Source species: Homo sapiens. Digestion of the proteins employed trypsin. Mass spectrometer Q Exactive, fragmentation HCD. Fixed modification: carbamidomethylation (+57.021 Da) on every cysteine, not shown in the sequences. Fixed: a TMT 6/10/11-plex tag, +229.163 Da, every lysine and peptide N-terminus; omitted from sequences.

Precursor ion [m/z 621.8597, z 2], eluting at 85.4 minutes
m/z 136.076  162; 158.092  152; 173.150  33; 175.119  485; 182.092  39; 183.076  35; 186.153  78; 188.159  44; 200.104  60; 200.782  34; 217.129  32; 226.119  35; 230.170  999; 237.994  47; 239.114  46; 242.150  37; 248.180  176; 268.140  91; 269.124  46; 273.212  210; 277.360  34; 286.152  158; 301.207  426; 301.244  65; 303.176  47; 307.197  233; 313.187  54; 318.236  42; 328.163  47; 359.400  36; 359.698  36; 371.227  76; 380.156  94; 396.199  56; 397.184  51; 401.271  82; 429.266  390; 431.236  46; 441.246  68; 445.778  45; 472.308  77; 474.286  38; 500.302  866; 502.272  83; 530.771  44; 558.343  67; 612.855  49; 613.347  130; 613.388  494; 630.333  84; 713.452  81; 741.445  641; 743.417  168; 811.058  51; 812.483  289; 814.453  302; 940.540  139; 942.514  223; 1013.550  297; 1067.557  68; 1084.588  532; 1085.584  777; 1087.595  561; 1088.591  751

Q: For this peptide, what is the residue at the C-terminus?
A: Arginine, i.e. R.

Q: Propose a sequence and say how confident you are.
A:
  AQALQAQQR [0.99]

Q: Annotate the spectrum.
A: y1 175.119; y2 303.176; y3 431.236; y4 502.272; y5 630.333; y6 743.417; y7 814.453; y8 942.514; b1 301.207; b2 429.266; b3 500.302; b4 613.388; b5 741.445; b6 812.483; b7 940.540; y1-NH3 158.092; y2-NH3 286.152; a1 273.212; a2 401.271; a3 472.308; a5 713.452; precursor-H2O^2+ 612.855; precursor-NH3^2+ 613.347; internal-QA 200.104; internal-LQ 242.150; internal-QAL 313.187; internal-QAQ 328.163; internal-QALQ 441.246; intact tag 230.170

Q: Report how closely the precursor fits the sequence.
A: The deviation from the calculated m/z of 621.8594 is +0.4 ppm.

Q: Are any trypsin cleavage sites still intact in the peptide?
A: There are none.

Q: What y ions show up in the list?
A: y1, y2, y3, y4, y5, y6, y7 and y8.